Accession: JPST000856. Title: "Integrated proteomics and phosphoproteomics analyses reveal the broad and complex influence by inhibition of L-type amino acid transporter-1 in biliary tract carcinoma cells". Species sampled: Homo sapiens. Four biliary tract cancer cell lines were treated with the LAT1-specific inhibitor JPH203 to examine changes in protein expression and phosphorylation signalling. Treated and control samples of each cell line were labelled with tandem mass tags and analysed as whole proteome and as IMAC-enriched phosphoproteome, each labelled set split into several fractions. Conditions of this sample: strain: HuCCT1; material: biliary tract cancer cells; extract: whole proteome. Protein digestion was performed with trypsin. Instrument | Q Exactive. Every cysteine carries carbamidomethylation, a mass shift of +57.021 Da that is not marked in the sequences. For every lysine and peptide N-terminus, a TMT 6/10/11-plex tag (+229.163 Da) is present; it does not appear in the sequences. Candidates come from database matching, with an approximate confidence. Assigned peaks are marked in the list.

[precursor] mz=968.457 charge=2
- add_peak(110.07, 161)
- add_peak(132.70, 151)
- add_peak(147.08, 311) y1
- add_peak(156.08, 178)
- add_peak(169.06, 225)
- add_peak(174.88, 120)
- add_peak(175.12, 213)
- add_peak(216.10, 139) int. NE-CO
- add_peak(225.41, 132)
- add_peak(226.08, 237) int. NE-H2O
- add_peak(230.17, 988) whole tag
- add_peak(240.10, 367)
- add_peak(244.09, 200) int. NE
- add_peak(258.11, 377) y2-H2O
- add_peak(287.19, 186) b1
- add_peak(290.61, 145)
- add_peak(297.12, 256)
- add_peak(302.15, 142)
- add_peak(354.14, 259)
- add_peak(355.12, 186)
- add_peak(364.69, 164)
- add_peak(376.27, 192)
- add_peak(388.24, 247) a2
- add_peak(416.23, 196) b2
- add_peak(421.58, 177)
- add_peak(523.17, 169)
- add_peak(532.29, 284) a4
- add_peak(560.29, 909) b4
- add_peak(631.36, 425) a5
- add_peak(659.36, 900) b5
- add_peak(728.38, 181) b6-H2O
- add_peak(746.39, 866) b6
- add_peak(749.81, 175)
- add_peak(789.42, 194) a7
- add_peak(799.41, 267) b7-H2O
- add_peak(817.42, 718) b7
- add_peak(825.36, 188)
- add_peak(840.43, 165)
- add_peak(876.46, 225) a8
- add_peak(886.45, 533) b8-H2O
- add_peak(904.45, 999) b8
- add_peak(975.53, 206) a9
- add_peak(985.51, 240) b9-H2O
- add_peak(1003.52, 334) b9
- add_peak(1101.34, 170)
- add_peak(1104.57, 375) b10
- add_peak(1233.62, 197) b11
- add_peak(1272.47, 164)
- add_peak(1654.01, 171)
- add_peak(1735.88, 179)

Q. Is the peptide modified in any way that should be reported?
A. Yes. Modification entry: deamidation on Q2.

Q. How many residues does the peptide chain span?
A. It has 17 residues.

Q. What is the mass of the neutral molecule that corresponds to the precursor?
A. 1934.899 Da; that is (m/z − 1.00728) times 2.

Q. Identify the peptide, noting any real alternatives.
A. GQ[Deamidated]GSVSASVTEGQQNEQ
Posterior probability: 99%

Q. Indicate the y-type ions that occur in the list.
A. y1.

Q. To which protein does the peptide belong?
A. Protein SEC13 homolog (SEC13, P55735), residues 306 to 322.

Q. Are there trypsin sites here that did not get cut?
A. No, none.